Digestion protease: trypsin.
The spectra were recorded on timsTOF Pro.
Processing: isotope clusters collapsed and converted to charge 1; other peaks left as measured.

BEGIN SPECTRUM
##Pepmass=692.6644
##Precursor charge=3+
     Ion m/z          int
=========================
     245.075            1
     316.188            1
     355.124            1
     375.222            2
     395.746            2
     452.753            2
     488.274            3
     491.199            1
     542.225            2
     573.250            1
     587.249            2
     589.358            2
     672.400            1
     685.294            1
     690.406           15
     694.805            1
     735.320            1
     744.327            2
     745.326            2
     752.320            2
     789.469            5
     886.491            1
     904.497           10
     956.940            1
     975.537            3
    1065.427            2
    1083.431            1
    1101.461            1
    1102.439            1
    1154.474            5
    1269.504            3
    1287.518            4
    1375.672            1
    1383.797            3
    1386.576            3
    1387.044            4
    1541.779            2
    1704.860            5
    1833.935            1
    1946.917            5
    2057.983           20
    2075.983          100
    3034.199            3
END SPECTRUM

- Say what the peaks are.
  - y3 +VEK, 375.222
- y4 +K[hydroxyisobutyryl], 589.358
- y5 +T, 690.406
- y6 +V, 789.469
- y7 +D, 904.497
- y7^2+, 452.753
- y8 +A, 975.537
- y8^2+, 488.274
- y16, 1946.917
- b2 +ED, 245.075
- b9, 1101.461
- b11 +AD, 1287.518
- b12 +V, 1386.576
- b13^2+ +T, 744.327
- y5-H2O, 672.400
- y7-H2O, 886.491
- b3-H2O, 355.124
- b9-H2O, 1083.431
- b9-H2O^2+, 542.225
- b10-H2O, 1154.474
- b11-H2O, 1269.504
- b12-NH3^2+, 685.294
- b13-H2O^2+, 735.320
- b16-NH3^2+, 956.940
- precursor, 2075.983

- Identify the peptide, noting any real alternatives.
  {"EDQYEHLDAADVTK[hydroxyisobutyryl]VEK": "90%"}

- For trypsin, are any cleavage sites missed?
  Count: 0.